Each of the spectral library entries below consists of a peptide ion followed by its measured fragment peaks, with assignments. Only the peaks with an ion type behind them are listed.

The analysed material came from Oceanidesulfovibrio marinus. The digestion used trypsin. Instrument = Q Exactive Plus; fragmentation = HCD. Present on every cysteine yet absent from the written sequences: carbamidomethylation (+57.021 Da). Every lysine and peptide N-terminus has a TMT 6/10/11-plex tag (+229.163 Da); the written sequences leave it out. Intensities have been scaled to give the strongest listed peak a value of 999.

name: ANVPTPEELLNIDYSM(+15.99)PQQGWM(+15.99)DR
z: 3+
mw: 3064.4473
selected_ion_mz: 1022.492
ms2:
- mz: 136.08
  i: 89
  ann: "imm(Y)"
- mz: 175.12
  i: 194
  ann: "y_1"
- mz: 200.14
  i: 86
  ann: "internal LN-CO"
- mz: 226.12
  i: 118
  ann: "internal PQ"
- mz: 227.10
  i: 169
  ann: "internal PE"
- mz: 228.13
  i: 191
  ann: "internal LN"
- mz: 230.17
  i: 43
  ann: "tag ion"
- mz: 290.15
  i: 107
  ann: "y_2"
- mz: 328.15
  i: 47
  ann: "internal TPE"
- mz: 341.22
  i: 70
  ann: "internal LLN"
- mz: 343.16
  i: 95
  ann: "internal NID"
- mz: 354.18
  i: 106
  ann: "internal PQQ"
- mz: 356.14
  i: 595
  ann: "internal PEE"
- mz: 373.18
  i: 46
  ann: "y_3-CH4SO"
- mz: 415.25
  i: 121
  ann: "b_2"
- mz: 437.18
  i: 168
  ann: "y_3"
- mz: 456.24
  i: 42
  ann: "internal LNID"
- mz: 469.23
  i: 137
  ann: "internal PEEL"
- mz: 486.32
  i: 132
  ann: "a_3"
- mz: 514.32
  i: 799
  ann: "b_3"
- mz: 517.23
  i: 220
  ann: "y_8^2"
- mz: 554.25
  i: 110
  ann: "internal PTPEE"
- mz: 582.32
  i: 74
  ann: "internal PEELL"
- mz: 616.28
  i: 106
  ann: "y_5-CH4SO"
- mz: 623.26
  i: 57
  ann: "y_4"
- mz: 667.33
  i: 49
  ann: "internal PTPEEL"
- mz: 680.28
  i: 260
  ann: "y_5"
- mz: 694.41
  i: 74
  ann: "b_5-H2O"
- mz: 696.36
  i: 85
  ann: "internal PEELLN"
- mz: 712.42
  i: 999
  ann: "b_5"
- mz: 744.34
  i: 48
  ann: "y_6-CH4SO"
- mz: 808.34
  i: 129
  ann: "y_6"
- mz: 938.51
  i: 122
  ann: "b_7"
- mz: 969.45
  i: 340
  ann: "y_8-CH4SO"
- mz: 1001.15
  i: 47
  ann: "precursor-CH4SO^3"
- mz: 1033.45
  i: 645
  ann: "y_8"
- mz: 1067.56
  i: 419
  ann: "b_8"
- mz: 1116.49
  i: 68
  ann: "y_9-CH4SO"
- mz: 1180.49
  i: 73
  ann: "y_9"
- mz: 1180.64
  i: 228
  ann: "b_9"
- mz: 1203.52
  i: 94
  ann: "y_10-CH4SO"
- mz: 1267.52
  i: 95
  ann: "y_10"
- mz: 1293.73
  i: 169
  ann: "b_10"
- mz: 1366.58
  i: 53
  ann: "y_11-CH4SO"
- mz: 1407.77
  i: 90
  ann: "b_11"
- mz: 1430.58
  i: 41
  ann: "y_11"
- mz: 1481.61
  i: 99
  ann: "y_12-CH4SO"
- mz: 1520.85
  i: 45
  ann: "b_12"
- mz: 1545.61
  i: 76
  ann: "y_12"
Conf.: very strong

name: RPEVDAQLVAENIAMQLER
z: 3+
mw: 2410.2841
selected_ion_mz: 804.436
ms2:
- mz: 101.07
  i: 36
  ann: "imm(Q)"
- mz: 171.11
  i: 36
  ann: "internal VA"
- mz: 175.12
  i: 178
  ann: "y_1"
- mz: 230.17
  i: 74
  ann: "tag ion"
- mz: 242.15
  i: 53
  ann: "internal QL"
- mz: 304.16
  i: 39
  ann: "y_2"
- mz: 315.13
  i: 51
  ann: "internal DAQ"
- mz: 386.27
  i: 45
  ann: "b_1"
- mz: 413.73
  i: 614
  ann: "b_5^2"
- mz: 417.25
  i: 59
  ann: "y_3"
- mz: 449.25
  i: 51
  ann: "b_6^2"
- mz: 513.28
  i: 793
  ann: "b_7^2"
- mz: 545.30
  i: 87
  ann: "y_4"
- mz: 569.82
  i: 999
  ann: "b_8^2"
- mz: 619.36
  i: 593
  ann: "b_9^2"
- mz: 654.88
  i: 350
  ann: "b_10^2"
- mz: 676.34
  i: 184
  ann: "y_5"
- mz: 719.40
  i: 266
  ann: "b_11^2"
- mz: 747.38
  i: 450
  ann: "y_6"
- mz: 776.42
  i: 283
  ann: "b_12^2"
- mz: 798.76
  i: 120
  ann: "precursor-NH3^3"
- mz: 826.47
  i: 70
  ann: "b_5"
- mz: 832.96
  i: 86
  ann: "b_13^2"
- mz: 860.47
  i: 133
  ann: "y_7"
- mz: 868.48
  i: 57
  ann: "b_14^2"
- mz: 897.50
  i: 38
  ann: "b_6"
- mz: 974.51
  i: 208
  ann: "y_8"
- mz: 1025.56
  i: 154
  ann: "b_7"
- mz: 1103.55
  i: 188
  ann: "y_9"
- mz: 1110.65
  i: 39
  ann: "a_8"
- mz: 1138.64
  i: 111
  ann: "b_8"
- mz: 1157.57
  i: 41
  ann: "y_10-NH3"
- mz: 1174.59
  i: 450
  ann: "y_10"
- mz: 1237.71
  i: 44
  ann: "b_9"
- mz: 1273.66
  i: 160
  ann: "y_11"
- mz: 1386.74
  i: 49
  ann: "y_12"
- mz: 1585.84
  i: 55
  ann: "y_14"
Conf.: very strong